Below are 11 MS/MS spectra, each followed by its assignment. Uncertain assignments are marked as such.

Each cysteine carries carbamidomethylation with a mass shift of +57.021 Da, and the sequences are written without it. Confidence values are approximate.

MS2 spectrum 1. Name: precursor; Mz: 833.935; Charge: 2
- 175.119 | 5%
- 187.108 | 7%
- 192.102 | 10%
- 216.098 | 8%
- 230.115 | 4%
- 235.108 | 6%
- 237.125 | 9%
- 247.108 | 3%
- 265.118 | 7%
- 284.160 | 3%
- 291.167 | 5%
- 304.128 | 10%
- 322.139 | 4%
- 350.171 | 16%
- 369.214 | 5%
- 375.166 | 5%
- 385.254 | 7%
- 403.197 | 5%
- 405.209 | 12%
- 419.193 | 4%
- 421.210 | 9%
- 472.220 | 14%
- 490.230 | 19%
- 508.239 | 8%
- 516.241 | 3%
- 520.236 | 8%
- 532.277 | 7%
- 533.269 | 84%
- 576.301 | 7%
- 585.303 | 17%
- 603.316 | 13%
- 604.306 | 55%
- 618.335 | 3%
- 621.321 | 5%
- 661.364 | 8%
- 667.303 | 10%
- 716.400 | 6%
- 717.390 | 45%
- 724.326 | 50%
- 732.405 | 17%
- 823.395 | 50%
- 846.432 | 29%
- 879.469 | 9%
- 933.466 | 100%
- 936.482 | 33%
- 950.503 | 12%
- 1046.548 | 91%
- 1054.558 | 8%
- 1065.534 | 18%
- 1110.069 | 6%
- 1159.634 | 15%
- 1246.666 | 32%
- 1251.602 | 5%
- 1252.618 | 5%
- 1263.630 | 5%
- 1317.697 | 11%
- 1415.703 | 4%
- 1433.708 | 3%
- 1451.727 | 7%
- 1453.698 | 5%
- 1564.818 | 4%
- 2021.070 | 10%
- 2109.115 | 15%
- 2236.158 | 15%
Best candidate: SVYASILSEIAPSSSR, probability 99%
Molecular formula: C72H119N19O26
Calculated monoisotopic mass: 1665.8574 Da
Explained intensity: 58%
Organism: Verticillium dahliae
Ion assignments:
y1: 175.119
y5: 533.269
y6: 604.306
y7: 717.390
y8: 846.432
y9: 933.466
y10: 1046.548
y11: 1159.634
y12: 1246.666
y13: 1317.697
b2: 187.108
b3: 350.171
b4: 421.210
b5: 508.239
b6: 621.321
y4-NH3: 419.193
y5-NH3: 516.241
b4-H2O: 403.197
b5-H2O: 490.230
b6-H2O: 603.316
b7-H2O: 716.400
int. YA: 235.108
int. YAS-H2O: 304.128
int. YAS: 322.139
int. IAPS: 369.214

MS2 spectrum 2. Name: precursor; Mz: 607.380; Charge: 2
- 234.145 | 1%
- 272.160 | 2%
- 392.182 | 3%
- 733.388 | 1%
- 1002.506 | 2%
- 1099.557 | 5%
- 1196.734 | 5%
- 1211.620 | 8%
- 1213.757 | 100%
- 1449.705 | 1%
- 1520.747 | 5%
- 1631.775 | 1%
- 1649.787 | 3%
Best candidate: KFIRNPLLGR, probability 60%
Ion assignments:
parent: 1213.757

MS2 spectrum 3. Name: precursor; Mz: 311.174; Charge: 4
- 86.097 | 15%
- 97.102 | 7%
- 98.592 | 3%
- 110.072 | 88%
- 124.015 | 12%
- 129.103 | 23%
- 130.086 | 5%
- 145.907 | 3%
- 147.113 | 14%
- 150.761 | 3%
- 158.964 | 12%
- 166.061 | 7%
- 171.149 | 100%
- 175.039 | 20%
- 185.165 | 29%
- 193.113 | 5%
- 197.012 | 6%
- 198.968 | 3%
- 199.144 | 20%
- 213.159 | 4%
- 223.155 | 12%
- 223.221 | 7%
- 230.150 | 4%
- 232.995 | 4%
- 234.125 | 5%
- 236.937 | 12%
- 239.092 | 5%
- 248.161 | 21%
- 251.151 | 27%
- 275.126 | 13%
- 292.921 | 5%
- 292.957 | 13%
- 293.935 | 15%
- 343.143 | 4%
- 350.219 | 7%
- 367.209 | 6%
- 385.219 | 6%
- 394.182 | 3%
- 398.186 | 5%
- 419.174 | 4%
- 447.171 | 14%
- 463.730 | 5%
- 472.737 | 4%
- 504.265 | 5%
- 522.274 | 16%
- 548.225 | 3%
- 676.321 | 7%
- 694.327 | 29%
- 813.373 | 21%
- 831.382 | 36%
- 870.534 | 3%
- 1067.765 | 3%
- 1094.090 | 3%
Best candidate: VVVLHGDHHTK, probability 99%
Molecular formula: C55H88N18O15
Calculated monoisotopic mass: 1240.6677 Da
Explained intensity: 76%
Organism: Verticillium dahliae
Ion assignments:
y1: 147.113
y2: 248.161
y3: 385.219
y3++: 193.113
y4: 522.274
y6: 694.327
y7: 831.382
y8++: 472.737
b2: 199.144
y1-H2O: 129.103
y1-NH3: 130.086
y2-H2O: 230.150
y3-H2O: 367.209
y4-H2O: 504.265
y6-H2O: 676.321
y7-H2O: 813.373
y8-H2O++: 463.730
a2: 171.149
int. VL-CO: 185.165
int. VL: 213.159
int. LH-CO: 223.155
int. LH: 251.151
int. HH: 275.126
int. VLH: 350.219
int. HGDH: 447.171
imm. L/I: 86.097
imm. H: 110.072

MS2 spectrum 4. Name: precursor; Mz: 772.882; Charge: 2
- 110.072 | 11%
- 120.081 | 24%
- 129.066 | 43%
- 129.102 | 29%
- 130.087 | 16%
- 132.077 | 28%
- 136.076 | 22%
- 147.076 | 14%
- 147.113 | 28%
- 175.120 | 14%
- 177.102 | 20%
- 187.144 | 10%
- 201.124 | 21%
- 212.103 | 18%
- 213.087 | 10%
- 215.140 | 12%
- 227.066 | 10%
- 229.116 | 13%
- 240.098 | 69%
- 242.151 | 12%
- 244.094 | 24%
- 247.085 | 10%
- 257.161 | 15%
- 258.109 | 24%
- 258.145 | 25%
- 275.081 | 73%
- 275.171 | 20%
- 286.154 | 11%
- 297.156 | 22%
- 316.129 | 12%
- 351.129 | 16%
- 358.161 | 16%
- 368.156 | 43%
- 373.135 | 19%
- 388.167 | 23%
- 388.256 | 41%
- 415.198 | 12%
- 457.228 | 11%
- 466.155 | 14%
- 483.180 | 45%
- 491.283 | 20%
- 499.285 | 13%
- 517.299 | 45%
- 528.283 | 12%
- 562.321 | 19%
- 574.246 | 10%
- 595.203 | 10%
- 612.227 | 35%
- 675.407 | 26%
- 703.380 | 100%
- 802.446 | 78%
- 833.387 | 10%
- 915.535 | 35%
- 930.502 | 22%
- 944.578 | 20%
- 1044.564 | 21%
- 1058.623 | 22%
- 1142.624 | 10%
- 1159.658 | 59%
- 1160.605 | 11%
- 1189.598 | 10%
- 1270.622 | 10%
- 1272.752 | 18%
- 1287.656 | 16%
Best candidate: EQQDEIVWELQK, probability 99%
Molecular formula: C68H105N17O24
Calculated monoisotopic mass: 1543.7518 Da
Explained intensity: 55%
Organism: Verticillium dahliae
Ion assignments:
y1: 147.113
y2: 275.171
y3: 388.256
y4: 517.299
y5: 703.380
y6: 802.446
y7: 915.535
y8: 1044.564
y10: 1287.656
b2: 258.109
y1-H2O: 129.102
y1-NH3: 130.087
y2-H2O: 257.161
y2-NH3: 258.145
y4-H2O: 499.285
y10-NH3: 1270.622
b2-H2O: 240.098
b3-H2O: 368.156
b4-H2O: 483.180
b5-H2O: 612.227
int. LQ: 242.151
int. QD: 244.094
int. VW: 286.154
int. WE: 316.129
int. DEI: 358.161
int. QDE: 373.135
int. VWE: 415.198
int. DEIV: 457.228
int. EIVW: 528.283

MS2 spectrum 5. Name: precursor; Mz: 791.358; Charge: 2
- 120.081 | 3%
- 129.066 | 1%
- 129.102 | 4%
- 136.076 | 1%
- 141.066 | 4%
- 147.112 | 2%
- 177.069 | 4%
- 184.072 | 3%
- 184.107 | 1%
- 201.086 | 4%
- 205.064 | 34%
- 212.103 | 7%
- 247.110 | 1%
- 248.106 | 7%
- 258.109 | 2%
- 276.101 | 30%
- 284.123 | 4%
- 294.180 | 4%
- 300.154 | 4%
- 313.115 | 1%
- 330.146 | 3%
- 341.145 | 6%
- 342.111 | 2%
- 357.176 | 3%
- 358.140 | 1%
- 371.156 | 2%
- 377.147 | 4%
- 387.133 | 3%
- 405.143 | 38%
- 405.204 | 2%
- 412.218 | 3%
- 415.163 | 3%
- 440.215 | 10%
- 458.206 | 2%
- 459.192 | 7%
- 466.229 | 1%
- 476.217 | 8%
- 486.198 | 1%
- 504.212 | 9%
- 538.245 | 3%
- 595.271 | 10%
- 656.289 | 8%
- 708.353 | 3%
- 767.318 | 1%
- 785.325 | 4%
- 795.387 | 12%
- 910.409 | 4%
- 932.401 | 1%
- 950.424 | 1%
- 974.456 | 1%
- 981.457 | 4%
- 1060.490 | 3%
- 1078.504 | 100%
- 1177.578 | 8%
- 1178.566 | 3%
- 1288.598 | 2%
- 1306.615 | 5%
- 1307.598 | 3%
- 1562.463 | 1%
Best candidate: M[+15.9949]GAEVPADSLGDEFK, probability 99%
Molecular formula: C67H104N16O26S
Calculated monoisotopic mass: 1580.7028 Da
Explained intensity: 86%
Organism: Verticillium dahliae
Ion assignments:
y1: 147.112
y2: 294.180
y4: 538.245
y5: 595.271
y6: 708.353
y7: 795.387
y8: 910.409
y9: 981.457
y10: 1078.504
y11: 1177.578
y12: 1306.615
b2: 205.064
b3: 276.101
b4: 405.143
b5: 504.212
y1-H2O: 129.102
y10-H2O: 1060.490
y12-H2O: 1288.598
b2-CH4SO: 141.066
b3-CH4SO: 212.103
b4-CH4SO: 341.145
b4-H2O: 387.133
b5-CH4SO: 440.215
b5-H2O: 486.198
a2: 177.069
a3: 248.106
a4: 377.147
a5: 476.217
int. GA: 129.066
int. AE: 201.086
int. GAE: 258.109
int. PAD: 284.123
int. AEV: 300.154
int. GAEV: 357.176
int. PADS: 371.156
imm. F: 120.081

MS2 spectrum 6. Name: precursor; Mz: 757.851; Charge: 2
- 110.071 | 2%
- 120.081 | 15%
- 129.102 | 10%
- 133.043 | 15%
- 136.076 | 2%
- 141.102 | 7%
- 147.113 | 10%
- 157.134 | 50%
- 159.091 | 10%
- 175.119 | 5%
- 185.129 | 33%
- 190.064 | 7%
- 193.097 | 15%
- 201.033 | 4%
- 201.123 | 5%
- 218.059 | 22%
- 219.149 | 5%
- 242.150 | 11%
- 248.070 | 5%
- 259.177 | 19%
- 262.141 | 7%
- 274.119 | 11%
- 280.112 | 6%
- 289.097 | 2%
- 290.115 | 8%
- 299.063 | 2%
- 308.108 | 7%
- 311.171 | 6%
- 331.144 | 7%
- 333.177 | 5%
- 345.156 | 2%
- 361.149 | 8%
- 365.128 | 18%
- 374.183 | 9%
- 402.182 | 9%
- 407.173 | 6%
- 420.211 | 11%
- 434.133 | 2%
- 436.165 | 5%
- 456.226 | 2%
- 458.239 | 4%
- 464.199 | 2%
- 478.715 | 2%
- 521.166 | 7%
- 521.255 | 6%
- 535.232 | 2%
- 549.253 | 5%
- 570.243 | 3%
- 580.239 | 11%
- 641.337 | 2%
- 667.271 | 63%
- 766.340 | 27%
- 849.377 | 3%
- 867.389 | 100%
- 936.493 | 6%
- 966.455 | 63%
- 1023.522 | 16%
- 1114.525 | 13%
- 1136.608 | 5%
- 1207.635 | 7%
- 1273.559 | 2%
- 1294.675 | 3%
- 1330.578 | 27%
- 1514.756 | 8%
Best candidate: ALGCFVTVSCSADK, probability 99%
Molecular formula: C63H103N17O22S2
Calculated monoisotopic mass: 1513.6905 Da
Explained intensity: 75%
Organism: Verticillium dahliae
Ion assignments:
y1: 147.113
y2: 262.141
y3: 333.177
y4: 420.211
y5: 580.239
y6: 667.271
y7: 766.340
y8: 867.389
y9: 966.455
y11: 1273.559
y12: 1330.578
b2: 185.129
b3: 242.150
b4: 402.182
b5: 549.253
y1-H2O: 129.102
y8-H2O: 849.377
a2: 157.134
a4: 374.183
a5: 521.255
int. GC-CO: 190.064
int. VT: 201.123
int. GC: 218.059
int. SC: 248.070
int. CF-CO: 280.112
int. CF: 308.108
int. LGC: 331.144
int. GCF: 365.128
int. CFV: 407.173
int. CSAD: 434.133
int. GCFV: 464.199
imm. F: 120.081
imm. C(cam): 133.043

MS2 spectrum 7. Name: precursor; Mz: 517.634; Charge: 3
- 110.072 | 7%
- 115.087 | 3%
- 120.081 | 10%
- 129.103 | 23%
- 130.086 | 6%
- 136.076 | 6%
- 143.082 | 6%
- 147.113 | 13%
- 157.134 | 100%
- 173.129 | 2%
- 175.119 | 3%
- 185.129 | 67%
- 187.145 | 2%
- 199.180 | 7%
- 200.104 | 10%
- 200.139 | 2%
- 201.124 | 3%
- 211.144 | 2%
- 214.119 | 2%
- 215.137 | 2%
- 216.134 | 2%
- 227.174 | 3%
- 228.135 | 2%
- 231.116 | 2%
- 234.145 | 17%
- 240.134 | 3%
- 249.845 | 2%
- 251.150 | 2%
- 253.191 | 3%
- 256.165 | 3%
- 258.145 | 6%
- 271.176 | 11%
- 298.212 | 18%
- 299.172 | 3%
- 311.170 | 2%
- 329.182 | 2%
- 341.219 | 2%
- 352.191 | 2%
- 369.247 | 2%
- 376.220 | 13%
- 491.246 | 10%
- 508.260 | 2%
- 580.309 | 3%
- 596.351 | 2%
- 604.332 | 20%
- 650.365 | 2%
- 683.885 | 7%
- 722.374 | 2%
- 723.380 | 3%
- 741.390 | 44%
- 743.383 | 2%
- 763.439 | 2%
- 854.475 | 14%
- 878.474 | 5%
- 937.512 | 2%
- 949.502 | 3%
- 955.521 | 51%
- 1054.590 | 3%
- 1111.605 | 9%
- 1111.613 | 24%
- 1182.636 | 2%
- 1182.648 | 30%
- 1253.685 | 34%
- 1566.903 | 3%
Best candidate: ALLAAGVTLHLDAASK, probability 99%
Molecular formula: C69H119N19O21
Calculated monoisotopic mass: 1549.8828 Da
Explained intensity: 87%
Ion assignments:
y1: 147.113
y2: 234.145
y4: 376.220
y5: 491.246
y6: 604.332
y7: 741.390
y8: 854.475
y9: 955.521
y10: 1054.590
y11: 1111.613
y12: 1182.648
y13: 1253.685
y14++: 683.885
b2: 185.129
b3: 298.212
b4: 369.247
y1-H2O: 129.103
y1-NH3: 130.086
y2-H2O: 216.134
y7-H2O: 723.380
y9-H2O: 937.512
a2: 157.134
int. AA-CO: 115.087
int. AA: 143.082
int. VT-CO: 173.129
int. TL-CO: 187.145
int. LL-CO: 199.180
int. AAG: 200.104
int. VT: 201.124
int. TL: 215.137
int. LL: 227.174
int. AGV: 228.135
int. GVT-H2O: 240.134
int. LH: 251.150
int. LAA: 256.165
int. GVT: 258.145
int. AAGV: 299.172
int. AGVT: 329.182
imm. H: 110.072

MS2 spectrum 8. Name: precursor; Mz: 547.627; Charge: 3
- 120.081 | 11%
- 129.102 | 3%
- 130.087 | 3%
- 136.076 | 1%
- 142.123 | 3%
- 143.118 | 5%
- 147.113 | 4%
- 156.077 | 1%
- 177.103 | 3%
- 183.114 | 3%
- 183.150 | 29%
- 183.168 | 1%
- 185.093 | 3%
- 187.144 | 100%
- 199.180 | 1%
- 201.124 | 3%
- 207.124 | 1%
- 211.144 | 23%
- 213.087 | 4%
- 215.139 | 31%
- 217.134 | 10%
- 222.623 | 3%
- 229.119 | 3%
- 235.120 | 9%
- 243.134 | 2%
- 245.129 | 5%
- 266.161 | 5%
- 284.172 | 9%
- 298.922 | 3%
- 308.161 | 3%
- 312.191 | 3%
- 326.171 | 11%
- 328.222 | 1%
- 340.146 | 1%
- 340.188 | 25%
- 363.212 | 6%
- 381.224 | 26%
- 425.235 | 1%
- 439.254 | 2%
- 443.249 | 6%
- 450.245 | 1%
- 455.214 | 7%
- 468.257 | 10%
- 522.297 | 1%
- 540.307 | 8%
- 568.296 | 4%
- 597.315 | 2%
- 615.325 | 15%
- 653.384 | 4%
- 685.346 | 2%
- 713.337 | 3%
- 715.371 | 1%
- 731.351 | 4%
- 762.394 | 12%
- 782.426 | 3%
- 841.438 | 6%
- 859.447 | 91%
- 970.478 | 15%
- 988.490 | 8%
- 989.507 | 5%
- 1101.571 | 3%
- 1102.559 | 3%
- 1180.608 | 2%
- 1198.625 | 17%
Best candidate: TLLDPLEPFFSPHK, probability 99%
Molecular formula: C79H117N17O21
Calculated monoisotopic mass: 1639.8610 Da
Explained intensity: 91%
Ion assignments:
y1: 147.113
y2: 284.172
y3: 381.224
y4: 468.257
y5: 615.325
y6: 762.394
y7: 859.447
y8: 988.490
y9: 1101.571
y10: 1198.625
b2: 215.139
b3: 328.222
b4: 443.249
b5: 540.307
b6: 653.384
b7: 782.426
y1-H2O: 129.102
y1-NH3: 130.087
y2-H2O: 266.161
y3-H2O: 363.212
y4-H2O: 450.245
y5-H2O: 597.315
y7-H2O: 841.438
y8-H2O: 970.478
y10-H2O: 1180.608
b4-H2O: 425.235
b5-H2O: 522.297
a2: 187.144
int. PL-CO: 183.150
int. SP: 185.093
int. LD-CO: 201.124
int. PH-CO: 207.124
int. PL: 211.144
int. DP: 213.087
int. PF-CO: 217.134
int. LD: 229.119
int. PH: 235.120
int. LE: 243.134
int. PF: 245.129
int. LDP: 326.171
int. PLE: 340.188
int. LLDP: 439.254
int. DPLE: 455.214
int. PFFSPH: 713.337
imm. F: 120.081

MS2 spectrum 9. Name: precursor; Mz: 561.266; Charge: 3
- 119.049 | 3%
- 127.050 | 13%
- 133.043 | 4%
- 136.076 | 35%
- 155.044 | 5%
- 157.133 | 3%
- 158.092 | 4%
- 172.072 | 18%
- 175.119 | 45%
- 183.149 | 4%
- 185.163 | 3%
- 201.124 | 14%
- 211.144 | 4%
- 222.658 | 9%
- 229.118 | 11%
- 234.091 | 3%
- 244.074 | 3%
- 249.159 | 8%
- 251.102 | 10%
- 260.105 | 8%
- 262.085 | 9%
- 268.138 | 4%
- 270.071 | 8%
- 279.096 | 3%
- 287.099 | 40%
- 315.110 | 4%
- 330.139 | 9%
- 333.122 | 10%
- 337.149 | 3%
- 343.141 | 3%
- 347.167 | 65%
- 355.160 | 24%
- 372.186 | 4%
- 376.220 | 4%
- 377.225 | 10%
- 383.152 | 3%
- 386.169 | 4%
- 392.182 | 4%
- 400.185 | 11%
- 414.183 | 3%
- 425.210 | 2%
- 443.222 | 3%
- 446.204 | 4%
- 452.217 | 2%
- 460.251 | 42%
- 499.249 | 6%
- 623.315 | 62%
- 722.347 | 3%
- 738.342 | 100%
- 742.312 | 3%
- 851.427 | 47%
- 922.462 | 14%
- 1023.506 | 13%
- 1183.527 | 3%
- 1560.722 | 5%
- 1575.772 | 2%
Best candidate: GNDIVCTAIDYLGDR, probability 99%
Molecular formula: C70H112N20O26S
Calculated monoisotopic mass: 1680.7777 Da
Explained intensity: 84%
Organism: Verticillium dahliae
Ion assignments:
y1: 175.119
y3: 347.167
y4: 460.251
y5: 623.315
y6: 738.342
y7: 851.427
y8: 922.462
y9: 1023.506
b2: 172.072
b3: 287.099
b4: 400.185
b5: 499.249
y1-NH3: 158.092
y3-NH3: 330.139
y4-NH3: 443.222
b2-NH3: 155.044
b3-NH3: 270.071
b4-NH3: 383.152
b7-H2O: 742.312
a4: 372.186
int. DI-CO: 201.124
int. DI: 229.118
int. CT-CO: 234.091
int. CT-H2O: 244.074
int. DY-CO: 251.102
int. VC: 260.105
int. CT: 262.085
int. DY: 279.096
int. CTA-H2O: 315.110
int. CTA: 333.122
int. IDY: 392.182
int. CTAI: 446.204
imm. C(cam): 133.043
imm. Y: 136.076

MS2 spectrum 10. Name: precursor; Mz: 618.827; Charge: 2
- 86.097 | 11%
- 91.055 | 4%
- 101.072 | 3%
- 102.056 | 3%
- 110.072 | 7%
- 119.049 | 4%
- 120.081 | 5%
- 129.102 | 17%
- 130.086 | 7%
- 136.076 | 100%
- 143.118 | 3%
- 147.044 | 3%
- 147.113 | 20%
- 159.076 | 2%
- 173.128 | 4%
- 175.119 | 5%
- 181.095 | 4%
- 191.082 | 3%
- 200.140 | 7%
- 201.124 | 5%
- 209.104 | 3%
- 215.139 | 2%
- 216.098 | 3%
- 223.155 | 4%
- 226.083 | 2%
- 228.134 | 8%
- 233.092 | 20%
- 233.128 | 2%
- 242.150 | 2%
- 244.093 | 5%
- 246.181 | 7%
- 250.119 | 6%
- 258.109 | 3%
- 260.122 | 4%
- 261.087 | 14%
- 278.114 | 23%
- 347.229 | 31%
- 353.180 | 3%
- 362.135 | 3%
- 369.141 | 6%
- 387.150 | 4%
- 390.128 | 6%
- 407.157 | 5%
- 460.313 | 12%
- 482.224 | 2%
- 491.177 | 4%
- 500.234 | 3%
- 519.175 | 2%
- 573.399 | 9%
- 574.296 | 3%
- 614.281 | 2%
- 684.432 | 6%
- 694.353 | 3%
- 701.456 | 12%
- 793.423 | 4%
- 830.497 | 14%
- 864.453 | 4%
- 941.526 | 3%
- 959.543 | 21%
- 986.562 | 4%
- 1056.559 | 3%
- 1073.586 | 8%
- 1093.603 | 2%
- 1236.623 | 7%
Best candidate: YNEEQLITVK, probability 99%
Molecular formula: C55H89N13O19
Calculated monoisotopic mass: 1235.6398 Da
Explained intensity: 75%
Organism: Verticillium dahliae
Ion assignments:
y1: 147.113
y2: 246.181
y3: 347.229
y4: 460.313
y5: 573.399
y6: 701.456
y7: 830.497
y8: 959.543
y9: 1073.586
b2: 278.114
b3: 407.157
y1-H2O: 129.102
y1-NH3: 130.086
y6-NH3: 684.432
y8-H2O: 941.526
y9-NH3: 1056.559
b2-NH3: 261.087
b3-NH3: 390.128
b4-NH3: 519.175
a2: 250.119
int. TV-CO: 173.128
int. TV: 201.124
int. IT: 215.139
int. NE-CO: 216.098
int. NE-H2O: 226.083
int. QL: 242.150
int. NE: 244.093
int. EQ: 258.109
int. EEQ-H2O: 369.141
int. EEQ: 387.150
int. EEQL: 500.234
imm. L/I: 86.097
imm. Q: 101.072
imm. E: 102.056
imm. Y: 136.076

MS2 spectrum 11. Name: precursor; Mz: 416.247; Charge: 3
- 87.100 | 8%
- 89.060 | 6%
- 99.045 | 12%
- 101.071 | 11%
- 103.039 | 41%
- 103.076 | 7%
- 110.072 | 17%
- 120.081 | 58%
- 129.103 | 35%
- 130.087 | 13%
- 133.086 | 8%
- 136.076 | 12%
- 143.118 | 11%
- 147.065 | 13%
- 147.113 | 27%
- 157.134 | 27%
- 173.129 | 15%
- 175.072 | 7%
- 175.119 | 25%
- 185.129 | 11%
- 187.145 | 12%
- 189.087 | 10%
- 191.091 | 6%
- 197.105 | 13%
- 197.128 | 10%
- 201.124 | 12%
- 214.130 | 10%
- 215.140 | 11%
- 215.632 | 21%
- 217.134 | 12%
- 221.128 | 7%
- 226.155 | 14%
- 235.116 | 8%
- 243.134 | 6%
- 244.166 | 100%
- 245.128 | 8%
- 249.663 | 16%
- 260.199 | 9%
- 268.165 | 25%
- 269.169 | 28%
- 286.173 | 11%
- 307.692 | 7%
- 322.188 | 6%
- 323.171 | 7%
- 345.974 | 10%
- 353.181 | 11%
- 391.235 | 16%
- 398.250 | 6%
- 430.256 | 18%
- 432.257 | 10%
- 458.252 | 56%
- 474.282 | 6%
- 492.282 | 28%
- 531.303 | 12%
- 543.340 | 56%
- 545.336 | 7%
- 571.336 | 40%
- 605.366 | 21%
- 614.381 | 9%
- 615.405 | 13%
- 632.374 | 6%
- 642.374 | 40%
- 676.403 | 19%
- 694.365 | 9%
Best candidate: GRPFLALTFPK, probability 99%
Molecular formula: C61H95N15O13
Calculated monoisotopic mass: 1245.7234 Da
Explained intensity: 60%
Ion assignments:
y1: 147.113
y2: 244.166
y3: 391.235
y4: 492.282
y5: 605.366
y6: 676.403
b2: 214.130
b4: 458.252
b5: 571.336
b5++: 286.173
b6: 642.374
y1-H2O: 129.103
y1-NH3: 130.087
y2-H2O: 226.155
b2-NH3: 197.105
a4: 430.256
a5: 543.340
a6: 614.381
int. LA-CO: 157.134
int. LA: 185.129
int. LT-CO: 187.145
int. LT-H2O: 197.128
int. LT: 215.140
int. PF-CO: 217.134
int. PF: 245.128
imm. F: 120.081

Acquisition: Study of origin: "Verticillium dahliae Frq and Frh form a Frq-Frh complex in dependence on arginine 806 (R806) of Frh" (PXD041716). The sample is from Verticillium dahliae JR2. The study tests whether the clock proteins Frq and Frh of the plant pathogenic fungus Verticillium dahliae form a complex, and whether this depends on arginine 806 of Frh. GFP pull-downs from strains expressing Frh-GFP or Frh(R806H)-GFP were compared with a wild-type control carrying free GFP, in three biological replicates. Protease used: trypsin. Note that the instrument was Q Exactive HF. Fragment m/z values are singly charged equivalents where a charge could be assigned, and as recorded otherwise.